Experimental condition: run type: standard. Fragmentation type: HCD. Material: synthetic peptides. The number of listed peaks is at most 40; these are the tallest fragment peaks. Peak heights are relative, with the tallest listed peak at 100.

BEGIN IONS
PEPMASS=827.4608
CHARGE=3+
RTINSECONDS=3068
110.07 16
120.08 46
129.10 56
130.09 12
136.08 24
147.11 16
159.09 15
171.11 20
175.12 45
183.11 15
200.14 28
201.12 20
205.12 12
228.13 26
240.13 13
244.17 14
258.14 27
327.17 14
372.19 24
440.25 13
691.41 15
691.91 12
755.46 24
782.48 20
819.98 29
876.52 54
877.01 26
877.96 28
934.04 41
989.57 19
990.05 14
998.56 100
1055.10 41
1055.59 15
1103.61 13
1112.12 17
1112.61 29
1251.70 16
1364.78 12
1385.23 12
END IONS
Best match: SGLNIEDLEKLQMARPNILGLR (0.90)
Mods: none
Elemental formula: C107H186N32O33S
Monoisotopic mass: 2479.3581 Da
Error: +1.0 ppm
Bonds covered: 10 of 21
Identified fragments: 171.11 = int GL, 175.12 = y1, 200.14 = int LN-CO, 228.13 = int LN, 240.13 = b3-H2O, 258.14 = b3, 372.19 = b4, 691.41 = y12^2+, 755.46 = y13^2+, 782.48 = y7, 819.98 = y14^2+, 876.52 = y15^2+, 934.04 = y16^2+, 989.57 = y17-H2O^2+, 990.05 = y17-NH3^2+, 998.56 = y17^2+, 1055.10 = y18^2+, 1103.61 = y19-NH3^2+, 1112.12 = y19^2+, 1112.61 = y19^2+ iso1, 1251.70 = y11-NH3, 1364.78 = y12-NH3